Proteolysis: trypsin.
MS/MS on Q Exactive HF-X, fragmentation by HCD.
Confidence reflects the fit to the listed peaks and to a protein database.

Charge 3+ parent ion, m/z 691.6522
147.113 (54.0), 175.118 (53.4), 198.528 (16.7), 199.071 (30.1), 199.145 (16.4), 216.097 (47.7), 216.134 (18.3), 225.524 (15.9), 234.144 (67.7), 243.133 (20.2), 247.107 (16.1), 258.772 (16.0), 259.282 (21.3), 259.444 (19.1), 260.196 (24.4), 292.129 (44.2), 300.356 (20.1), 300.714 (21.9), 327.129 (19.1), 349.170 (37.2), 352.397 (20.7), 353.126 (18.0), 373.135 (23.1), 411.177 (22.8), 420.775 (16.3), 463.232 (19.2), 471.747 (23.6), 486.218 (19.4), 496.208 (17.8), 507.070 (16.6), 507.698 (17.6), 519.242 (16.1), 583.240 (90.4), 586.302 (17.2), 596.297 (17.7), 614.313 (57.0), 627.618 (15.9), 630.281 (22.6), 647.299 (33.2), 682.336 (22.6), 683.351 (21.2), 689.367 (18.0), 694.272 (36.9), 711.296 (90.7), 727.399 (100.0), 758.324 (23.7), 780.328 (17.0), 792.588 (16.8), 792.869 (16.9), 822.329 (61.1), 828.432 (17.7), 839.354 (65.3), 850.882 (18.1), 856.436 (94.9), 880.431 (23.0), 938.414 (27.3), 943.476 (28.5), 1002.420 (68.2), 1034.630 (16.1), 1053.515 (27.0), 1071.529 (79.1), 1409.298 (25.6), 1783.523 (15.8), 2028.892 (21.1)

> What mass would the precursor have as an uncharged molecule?
The m/z less the proton mass (1.00728), all multiplied by 3, is 2071.935 Da.

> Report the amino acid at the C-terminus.
Lysine, K.

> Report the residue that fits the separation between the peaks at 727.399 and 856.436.
Measured gap 129.037 versus residue mass 129.043: a match to glutamate (E).

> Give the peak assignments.
147.11 = y1 +K, 234.14 = y2 +S, 349.17 = y3 +D, 496.21 = y4 +M(ox), 583.24 = y5 +S, 711.30 = y6 +Q, 839.35 = y7 +Q, 1002.42 = y8 +Y, 614.31 = b5, 727.40 = b6 +L, 856.44 = b7 +E, 943.48 = b8 +S, 1071.53 = b9 +Q, 216.13 = y2-H2O, 519.24 = y5-CH4SO, 647.30 = y6-CH4SO, 694.27 = y6-NH3, 822.33 = y7-NH3, 411.18 = y7-H2O 2+, 938.41 = y8-CH4SO, 596.30 = b5-H2O, 463.23 = b8-H2O 2+, 1053.52 = b9-H2O, 216.10 = internal SQ, 243.13 = internal EL, 292.13 = internal QY, 373.14 = internal NEE, 486.22 = internal INEE

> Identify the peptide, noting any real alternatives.
KINEELESQYQQSM(ox)DSK [near certain]

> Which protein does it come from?
Small acidic protein (SMAP, O00193), residues 75 to 91.

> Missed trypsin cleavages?
Cleavage did not occur after K1; the total is 1.

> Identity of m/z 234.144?
The annotation at m/z 234.144 is y2, which stands for the last 2 residues (SK), charge 1+.

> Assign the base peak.
The annotation at m/z 727.399 is b6, which stands for the first 6 residues (KINEEL), charge 1+.